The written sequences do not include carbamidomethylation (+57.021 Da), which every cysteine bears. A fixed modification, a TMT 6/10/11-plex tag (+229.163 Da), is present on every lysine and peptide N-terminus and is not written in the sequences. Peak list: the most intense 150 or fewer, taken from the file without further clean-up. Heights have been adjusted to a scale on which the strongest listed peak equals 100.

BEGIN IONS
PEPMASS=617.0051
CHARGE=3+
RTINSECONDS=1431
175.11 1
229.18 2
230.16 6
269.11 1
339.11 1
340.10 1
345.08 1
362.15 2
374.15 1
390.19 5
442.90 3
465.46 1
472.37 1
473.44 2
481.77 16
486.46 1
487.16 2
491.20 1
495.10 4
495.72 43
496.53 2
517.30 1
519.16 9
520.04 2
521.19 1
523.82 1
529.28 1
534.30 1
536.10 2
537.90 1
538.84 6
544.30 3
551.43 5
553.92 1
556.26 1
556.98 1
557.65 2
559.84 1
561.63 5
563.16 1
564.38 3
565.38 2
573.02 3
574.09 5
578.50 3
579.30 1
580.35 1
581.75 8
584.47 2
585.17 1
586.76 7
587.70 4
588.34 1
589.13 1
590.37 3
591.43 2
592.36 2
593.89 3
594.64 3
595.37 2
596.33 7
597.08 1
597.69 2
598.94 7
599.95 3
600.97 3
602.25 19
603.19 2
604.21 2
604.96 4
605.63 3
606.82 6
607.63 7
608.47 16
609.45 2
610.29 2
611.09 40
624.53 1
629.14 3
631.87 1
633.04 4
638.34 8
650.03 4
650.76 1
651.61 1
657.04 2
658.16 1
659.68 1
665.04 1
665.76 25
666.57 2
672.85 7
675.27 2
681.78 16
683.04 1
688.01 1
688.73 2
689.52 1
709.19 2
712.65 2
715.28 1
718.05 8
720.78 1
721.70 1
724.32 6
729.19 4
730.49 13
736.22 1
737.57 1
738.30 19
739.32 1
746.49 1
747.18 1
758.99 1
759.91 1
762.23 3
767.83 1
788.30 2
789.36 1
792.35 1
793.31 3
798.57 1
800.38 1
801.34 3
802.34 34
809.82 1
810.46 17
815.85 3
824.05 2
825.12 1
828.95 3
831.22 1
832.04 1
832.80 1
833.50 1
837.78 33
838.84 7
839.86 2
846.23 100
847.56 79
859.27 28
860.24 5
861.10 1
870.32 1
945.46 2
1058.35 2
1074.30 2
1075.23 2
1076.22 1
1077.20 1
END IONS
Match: CENKPSTSIQAR (confident, 99%)
PTMs: only the fixed ones | Theoretical neutral mass: 1847.9929 Da | Precursor mass error: +0.3 ppm | Explained intensity: 34% | Cleavages seen: 8 of 11 | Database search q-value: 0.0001 | Protein: G protein-coupled receptor associated sorting protein 3 (Gprasp3, Q6PB60) | Location: 137-148 | Order taken from the database: N3-K4, P5-T7
Fragment annotation: 495.72 = b4^2+, 611.09 = parent-18^3+, 802.34 = b10^2+, 837.78 = b11^2+, 859.27 = y8, 665.76 = y10^2+, 738.30 = b9^2+, 681.78 = b8^2+, 730.49 = y11^2+, 519.16 = b2, 638.34 = b7^2+, 390.19 = b1, 860.24 = y8 M+1, 520.04 = b2 M+1

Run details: Sample species: Mus musculus. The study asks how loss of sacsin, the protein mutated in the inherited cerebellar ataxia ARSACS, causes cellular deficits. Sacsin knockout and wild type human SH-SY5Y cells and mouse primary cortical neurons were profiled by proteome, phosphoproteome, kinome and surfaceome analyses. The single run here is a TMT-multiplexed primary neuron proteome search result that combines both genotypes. Cleavage enzyme: trypsin. Note that fragmentation was by CID. Fragment tolerance: 0.5 m/z.